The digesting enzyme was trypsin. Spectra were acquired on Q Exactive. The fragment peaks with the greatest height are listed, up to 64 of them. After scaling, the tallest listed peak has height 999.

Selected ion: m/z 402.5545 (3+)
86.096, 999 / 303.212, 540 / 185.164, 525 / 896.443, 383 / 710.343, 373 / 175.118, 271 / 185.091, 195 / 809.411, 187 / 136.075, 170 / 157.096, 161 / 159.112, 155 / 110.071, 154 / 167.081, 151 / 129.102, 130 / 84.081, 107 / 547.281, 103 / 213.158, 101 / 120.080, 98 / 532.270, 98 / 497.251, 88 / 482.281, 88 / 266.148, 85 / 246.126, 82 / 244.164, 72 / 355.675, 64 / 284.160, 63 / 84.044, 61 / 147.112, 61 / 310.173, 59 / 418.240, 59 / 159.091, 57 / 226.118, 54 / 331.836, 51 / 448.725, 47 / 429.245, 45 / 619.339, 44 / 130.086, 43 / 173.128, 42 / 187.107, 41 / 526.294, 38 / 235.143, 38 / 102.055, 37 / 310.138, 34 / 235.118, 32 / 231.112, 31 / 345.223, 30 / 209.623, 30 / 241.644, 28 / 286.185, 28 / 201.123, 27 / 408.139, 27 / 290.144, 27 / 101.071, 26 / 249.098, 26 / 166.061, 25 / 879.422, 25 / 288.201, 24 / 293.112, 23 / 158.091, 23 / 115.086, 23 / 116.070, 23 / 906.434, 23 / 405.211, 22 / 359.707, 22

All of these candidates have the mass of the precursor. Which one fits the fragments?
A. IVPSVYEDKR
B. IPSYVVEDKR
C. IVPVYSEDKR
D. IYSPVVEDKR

The answer is A. Matched ions (b and y): 13 for A, 5 for B, 9 for C and 5 for D.

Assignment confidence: 0.99
Labelled peaks: 84.044 is imm(E-H2O), 84.081 is imm(K-NH3), 86.096 is imm(L/I), 102.055 is imm(E), 136.075 is imm(Y), 157.096 is int(PS-CO), 158.091 is y1-NH3, 159.112 is int(SV-CO), 167.081 is int(PS-H2O), 175.118 is y1, 185.091 is int(PS), 185.164 is a2, 187.107 is int(SV), 209.623 is y3^2+, 213.158 is b2, 266.148 is int(VPS-H2O), 284.160 is int(VPS), 286.185 is y2-NH3, 293.112 is int(YE), 303.212 is y2, 331.836 is y8^3+, 355.675 is y5^2+, 405.211 is y6^2+, 408.139 is int(YED), 418.240 is y3, 448.725 is y7^2+, 497.251 is y8^2+, 547.281 is y4, 710.343 is y5, 809.411 is y6, 879.422 is y7-NH3, 896.443 is y7